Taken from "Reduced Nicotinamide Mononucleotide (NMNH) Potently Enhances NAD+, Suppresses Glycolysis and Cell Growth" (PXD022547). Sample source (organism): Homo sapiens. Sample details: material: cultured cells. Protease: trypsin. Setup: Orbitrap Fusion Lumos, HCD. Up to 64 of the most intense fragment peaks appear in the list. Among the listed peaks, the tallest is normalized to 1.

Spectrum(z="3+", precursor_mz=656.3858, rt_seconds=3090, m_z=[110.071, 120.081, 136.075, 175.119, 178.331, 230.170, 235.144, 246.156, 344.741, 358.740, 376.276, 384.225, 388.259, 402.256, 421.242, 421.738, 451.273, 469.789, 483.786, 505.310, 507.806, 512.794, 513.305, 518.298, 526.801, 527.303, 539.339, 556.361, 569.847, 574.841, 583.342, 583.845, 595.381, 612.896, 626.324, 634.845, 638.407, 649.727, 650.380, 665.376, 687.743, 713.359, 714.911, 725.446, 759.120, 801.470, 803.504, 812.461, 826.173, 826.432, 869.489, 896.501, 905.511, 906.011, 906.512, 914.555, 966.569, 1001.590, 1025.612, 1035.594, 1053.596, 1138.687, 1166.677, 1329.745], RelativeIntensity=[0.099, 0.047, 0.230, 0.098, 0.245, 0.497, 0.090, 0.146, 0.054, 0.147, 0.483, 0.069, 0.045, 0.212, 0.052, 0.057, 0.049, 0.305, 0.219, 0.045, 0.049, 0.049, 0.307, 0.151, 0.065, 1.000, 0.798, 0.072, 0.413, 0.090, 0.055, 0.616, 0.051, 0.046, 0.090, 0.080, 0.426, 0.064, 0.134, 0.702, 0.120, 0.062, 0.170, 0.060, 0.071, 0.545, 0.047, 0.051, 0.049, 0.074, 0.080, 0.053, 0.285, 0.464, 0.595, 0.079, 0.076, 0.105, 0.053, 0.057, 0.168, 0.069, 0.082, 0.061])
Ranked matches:
1. (tmt)-K(tmt)ESYSIYVYK(tmt) (0.99)
Modifications: a TMT 6/10/11-plex tag on the N-terminus, a TMT 6/10/11-plex tag on K1 and a TMT 6/10/11-plex tag on K10 | Explained intensity: 60% | Bonds covered: 8 of 9 | Precursor neutral mass: 1966.136 Da | Residues whose order the peaks leave open: K1-E2
Fragment annotation: 136.075 (immonium Y) | 230.170 (tag ion) | 358.740 (b(2)^2+) | 376.276 (y(1)) | 402.256 (b(3)^2+) | 483.786 (b(4)^2+) | 518.298 (b(5)-H2O^2+) | 527.303 (b(5)^2+) | 539.339 (y(2)) | 574.841 (b(6)-H2O^2+) | 583.845 (b(6)^2+) | 638.407 (y(3)) | 650.380 (precursor-H2O^3+) | 665.376 (b(7)^2+) | 714.911 (b(8)^2+) | 801.470 (y(4)) | 803.504 (b(3)) | 914.555 (y(5)) | 966.569 (b(4)) | 1001.590 (y(6)) | 1035.594 (b(5)-H2O) | 1053.596 (b(5)) | 1138.687 (a(6)) | 1166.677 (b(6)) | 1329.745 (b(7))